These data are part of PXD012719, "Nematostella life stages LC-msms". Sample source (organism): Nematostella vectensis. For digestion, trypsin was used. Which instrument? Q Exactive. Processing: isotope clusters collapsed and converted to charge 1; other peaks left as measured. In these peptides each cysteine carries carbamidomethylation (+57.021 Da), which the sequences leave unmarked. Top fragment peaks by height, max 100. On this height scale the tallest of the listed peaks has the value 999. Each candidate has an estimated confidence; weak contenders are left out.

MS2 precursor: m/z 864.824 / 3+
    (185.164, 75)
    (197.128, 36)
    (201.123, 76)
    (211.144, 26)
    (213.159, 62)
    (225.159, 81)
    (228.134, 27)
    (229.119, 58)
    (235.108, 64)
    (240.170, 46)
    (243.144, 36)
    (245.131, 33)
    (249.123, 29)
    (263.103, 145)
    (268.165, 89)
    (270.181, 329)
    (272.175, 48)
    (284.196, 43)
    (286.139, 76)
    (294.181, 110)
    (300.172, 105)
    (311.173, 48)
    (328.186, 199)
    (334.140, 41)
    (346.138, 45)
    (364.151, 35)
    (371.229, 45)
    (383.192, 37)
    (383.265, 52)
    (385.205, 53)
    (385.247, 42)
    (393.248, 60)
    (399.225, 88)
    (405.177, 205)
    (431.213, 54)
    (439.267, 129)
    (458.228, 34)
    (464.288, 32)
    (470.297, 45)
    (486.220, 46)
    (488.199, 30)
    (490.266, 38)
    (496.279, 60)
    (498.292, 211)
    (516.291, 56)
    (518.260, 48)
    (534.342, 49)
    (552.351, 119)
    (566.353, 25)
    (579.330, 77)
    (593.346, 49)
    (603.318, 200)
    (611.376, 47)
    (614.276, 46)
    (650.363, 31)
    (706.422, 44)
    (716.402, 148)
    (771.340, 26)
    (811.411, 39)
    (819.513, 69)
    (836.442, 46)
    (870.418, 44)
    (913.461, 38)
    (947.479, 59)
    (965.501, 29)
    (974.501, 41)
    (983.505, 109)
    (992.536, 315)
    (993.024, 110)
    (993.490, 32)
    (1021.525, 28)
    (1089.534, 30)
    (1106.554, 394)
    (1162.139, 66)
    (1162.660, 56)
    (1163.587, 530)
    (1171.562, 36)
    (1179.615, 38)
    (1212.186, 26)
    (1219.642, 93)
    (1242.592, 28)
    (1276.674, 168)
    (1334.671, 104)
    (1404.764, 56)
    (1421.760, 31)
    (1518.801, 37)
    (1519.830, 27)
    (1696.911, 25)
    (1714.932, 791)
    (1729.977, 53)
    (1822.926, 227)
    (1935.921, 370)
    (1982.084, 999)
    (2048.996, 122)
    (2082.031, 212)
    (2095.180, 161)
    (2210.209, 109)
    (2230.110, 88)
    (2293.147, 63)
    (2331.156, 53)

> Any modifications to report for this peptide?
The answer is no.

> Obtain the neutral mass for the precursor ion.
Multiplying (m/z − 1.00728) by 3 gives a neutral mass of 2591.450 Da.

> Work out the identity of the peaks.
ion	m/z
y2	294.181
y3	393.248
y3++	197.128
y4	579.330
y5	650.363
y6	836.442
y9	1163.587
y10	1276.674
y11	1404.764
y12	1518.801
y14	1714.932
y17	1982.084
y18	2095.180
y19	2210.209
y20++	1162.139
b3	270.181
b4	383.265
b5	498.292
b6	611.376
y7-H2O	947.479
y14-H2O	1696.911
a5	470.297
int. IPG	268.165
int. PVN	311.173
int. VID	328.186
int. DIPG	383.192
int. PVNK	439.267
int. PGIPV	464.288
int. PVNKL	552.351
int. PTEWAW	771.340

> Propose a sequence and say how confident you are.
GIVIDIPGIPVNKLPTEWAWVFK
Est. probability: 99%